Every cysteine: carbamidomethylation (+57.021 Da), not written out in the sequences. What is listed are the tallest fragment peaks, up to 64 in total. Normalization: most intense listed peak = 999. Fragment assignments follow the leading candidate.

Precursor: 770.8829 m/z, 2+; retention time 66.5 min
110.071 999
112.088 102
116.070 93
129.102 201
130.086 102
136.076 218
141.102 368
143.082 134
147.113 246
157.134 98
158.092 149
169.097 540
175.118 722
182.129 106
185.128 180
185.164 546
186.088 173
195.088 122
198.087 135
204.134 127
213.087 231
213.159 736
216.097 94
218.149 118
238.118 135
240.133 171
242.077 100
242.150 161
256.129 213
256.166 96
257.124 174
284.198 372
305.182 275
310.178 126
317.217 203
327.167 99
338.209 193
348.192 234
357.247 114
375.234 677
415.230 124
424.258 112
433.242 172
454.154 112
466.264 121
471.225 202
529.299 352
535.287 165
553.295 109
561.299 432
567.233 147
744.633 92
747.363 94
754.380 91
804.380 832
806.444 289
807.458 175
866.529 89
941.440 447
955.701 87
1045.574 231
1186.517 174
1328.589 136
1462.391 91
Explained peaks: 110.071 -> Imm-H; 804.380 -> y8; 213.159 -> b2; 175.118 -> y1; 375.234 -> y3; 185.164 -> a2; 941.440 -> y9; 561.299 -> y5; 284.198 -> b3; 471.225 -> y9^2; 185.128 -> int LA; 257.124 -> int AAN; 1186.517 -> y11; 186.088 -> int AN; 158.092 -> y1-17; 1328.589 -> y13; 143.082 -> int AA; 195.088 -> int HG; 112.088 -> Imm-R-17; 157.134 -> int LA-28; 256.166 -> int LAA; 747.363 -> y7
First choice: VLAANMHGADADSLR [almost certain]
Mods: none
Theoretical neutral mass: 1539.7464 Da
Mass error: +3.2 ppm
Cleavages seen: 9 of 14
Taxon: Chlamydomonas reinhardtii
Neutral mass: 1539.751 Da

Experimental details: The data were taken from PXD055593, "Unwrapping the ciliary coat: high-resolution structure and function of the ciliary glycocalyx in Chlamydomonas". Sample: Chlamydomonas reinhardtii. Recorded for this sample: strain: M32; genotype: wild type; material: isolated cilia. Digestion was done with trypsin. Note that the data were acquired on Q Exactive HF with HCD fragmentation.